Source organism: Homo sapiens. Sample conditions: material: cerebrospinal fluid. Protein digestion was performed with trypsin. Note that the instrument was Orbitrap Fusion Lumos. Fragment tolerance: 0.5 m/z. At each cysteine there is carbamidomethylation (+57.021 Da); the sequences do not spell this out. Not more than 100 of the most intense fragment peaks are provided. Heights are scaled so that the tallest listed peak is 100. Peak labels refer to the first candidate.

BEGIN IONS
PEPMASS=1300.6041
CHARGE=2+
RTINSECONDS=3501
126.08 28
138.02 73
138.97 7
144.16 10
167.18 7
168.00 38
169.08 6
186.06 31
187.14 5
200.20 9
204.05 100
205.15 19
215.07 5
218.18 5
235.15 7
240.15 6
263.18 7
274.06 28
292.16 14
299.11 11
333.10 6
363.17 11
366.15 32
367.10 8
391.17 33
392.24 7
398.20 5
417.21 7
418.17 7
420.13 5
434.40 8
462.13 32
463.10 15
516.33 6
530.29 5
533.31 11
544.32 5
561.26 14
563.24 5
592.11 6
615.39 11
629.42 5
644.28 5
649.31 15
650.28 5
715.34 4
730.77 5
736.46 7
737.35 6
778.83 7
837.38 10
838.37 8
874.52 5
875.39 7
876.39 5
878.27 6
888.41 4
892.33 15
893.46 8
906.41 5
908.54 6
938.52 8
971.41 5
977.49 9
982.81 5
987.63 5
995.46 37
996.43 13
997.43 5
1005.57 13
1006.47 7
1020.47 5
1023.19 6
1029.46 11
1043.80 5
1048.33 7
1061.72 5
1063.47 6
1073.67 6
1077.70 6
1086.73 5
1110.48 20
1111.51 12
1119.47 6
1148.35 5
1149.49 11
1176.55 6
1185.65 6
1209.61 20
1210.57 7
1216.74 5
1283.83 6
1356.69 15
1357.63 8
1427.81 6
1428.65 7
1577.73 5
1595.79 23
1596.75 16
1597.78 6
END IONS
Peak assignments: [(995.46, "y11"), (391.17, "b3"), (462.13, "b4"), (1595.79, "y17"), (1110.48, "y12"), (1209.61, "y13"), (1596.75, "y17 M+1"), (1356.69, "y14"), (892.33, "b8"), (649.31, "y7"), (561.26, "b5"), (996.43, "y11 M+1"), (1005.57, "b9"), (1111.51, "y12 M+1"), (363.17, "a3"), (533.31, "a5"), (837.38, "y9"), (200.20, "y2-H2O"), (977.49, "a9 or y11-H2O"), (893.46, "b8 M+1"), (434.40, "a4"), (1357.63, "y14 M+1"), (938.52, "y10"), (263.18, "b2"), (736.46, "y8"), (1210.57, "y13 M+1"), (1006.47, "b9 M+1"), (392.24, "b3 M+1"), (235.15, "a2"), (875.39, "b8-NH3"), (333.10, "y3"), (1427.81, "y15"), (592.11, "y6"), (987.63, "b9-H2O"), (544.32, "b5-NH3"), (420.13, "y4"), (1216.74, "a12"), (650.28, "y7 M+1"), (218.18, "y2"), (874.52, "b8-H2O"), (644.28, "b6-H2O"), (876.39, "b8-NH3 M+1"), (1020.47, "y21^2+")]
Sequences that fit: {"VYQAVTDDLPAAFVDGTTSGGDSDAK": "99%"}
Modified residues: none; Formula: C111H170N28O44; Monoisotopic mass: 2599.1926 Da; Error: +0.4 ppm; Matched intensity: 41%; Source protein: Repulsive guidance molecule B (RGMB, Q6NW40); Location: 231-256; Species: Homo sapiens; Residues whose order the peaks leave open: V1-Y2, T6-D8, P10-A11, G21-D22, A25-K26